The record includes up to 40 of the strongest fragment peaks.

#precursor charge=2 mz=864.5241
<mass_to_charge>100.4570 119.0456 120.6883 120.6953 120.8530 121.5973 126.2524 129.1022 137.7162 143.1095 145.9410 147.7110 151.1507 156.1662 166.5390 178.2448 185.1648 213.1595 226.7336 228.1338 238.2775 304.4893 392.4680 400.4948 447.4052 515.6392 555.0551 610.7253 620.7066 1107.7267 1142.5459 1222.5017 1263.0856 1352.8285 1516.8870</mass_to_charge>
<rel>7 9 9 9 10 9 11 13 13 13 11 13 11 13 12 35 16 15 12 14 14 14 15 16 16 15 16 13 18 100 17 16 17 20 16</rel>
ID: IVYSSAPLIINGLIVR (0.60); or none of these (0.40)
Precursor neutral mass: 1727.034 Da
Ion assignments: a2 = 185.1648 | b2 = 213.1595 | y10 = 1107.7267 | y13 = 1352.8285

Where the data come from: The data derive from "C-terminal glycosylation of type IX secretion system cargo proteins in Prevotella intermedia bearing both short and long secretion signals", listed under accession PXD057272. This one is from Prevotella intermedia ATCC 25611 = DSM 20706. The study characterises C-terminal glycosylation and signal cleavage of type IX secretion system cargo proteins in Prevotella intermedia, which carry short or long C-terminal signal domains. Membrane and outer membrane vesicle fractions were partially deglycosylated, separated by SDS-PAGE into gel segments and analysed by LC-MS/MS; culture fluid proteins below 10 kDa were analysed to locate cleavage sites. Conditions of this sample: strain: ATCC 25611; medium: brain-heart infusion and tryptic soy broth with hemin, vitamin K and cysteine; time: 24 h growth. Enzyme used for proteolysis: trypsin. MS used: Orbitrap Fusion Lumos.